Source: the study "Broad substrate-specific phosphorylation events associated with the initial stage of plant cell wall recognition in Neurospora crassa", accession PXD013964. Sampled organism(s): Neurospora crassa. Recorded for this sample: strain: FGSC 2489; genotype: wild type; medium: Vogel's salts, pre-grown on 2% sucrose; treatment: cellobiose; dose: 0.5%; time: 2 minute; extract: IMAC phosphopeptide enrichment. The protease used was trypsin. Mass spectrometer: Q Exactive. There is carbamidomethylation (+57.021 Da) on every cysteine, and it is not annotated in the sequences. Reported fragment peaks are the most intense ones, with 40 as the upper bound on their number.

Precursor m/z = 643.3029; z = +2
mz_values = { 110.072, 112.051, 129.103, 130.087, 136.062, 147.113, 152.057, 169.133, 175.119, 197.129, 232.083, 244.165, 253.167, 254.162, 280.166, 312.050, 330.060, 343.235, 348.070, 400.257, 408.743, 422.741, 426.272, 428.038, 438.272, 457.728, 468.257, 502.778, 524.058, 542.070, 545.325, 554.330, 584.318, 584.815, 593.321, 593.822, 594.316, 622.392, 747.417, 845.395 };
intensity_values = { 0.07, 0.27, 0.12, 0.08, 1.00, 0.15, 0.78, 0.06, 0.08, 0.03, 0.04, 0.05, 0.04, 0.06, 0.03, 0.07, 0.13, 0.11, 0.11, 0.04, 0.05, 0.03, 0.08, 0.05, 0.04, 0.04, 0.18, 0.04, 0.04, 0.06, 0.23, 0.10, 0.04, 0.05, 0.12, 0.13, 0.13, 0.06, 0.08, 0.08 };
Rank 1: IRES[Phospho]PVT[Phospho]PVK
Confidence in the match: 0.90
Mods: phosphorylation on S4 and phosphorylation on T7 | Molecular formula: C50H90N14O21P2 | Matched intensity: 21% | Bond coverage: 2 of 9 | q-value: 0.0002 | Source protein: Chitin synthase activator (NCU09322, V5IRJ9) | Neutral mass: 1284.591 Da
Ion assignments:
mz,ion
129.103,y1-H2O
130.087,y1-NH3
147.113,y1
253.167,b2-NH3
343.235,y3
426.272,y4-H3PO4
468.257,b4-H3PO4
594.316,prec-H3PO4^2
622.392,y6-H3PO4
845.395,b7-H3PO4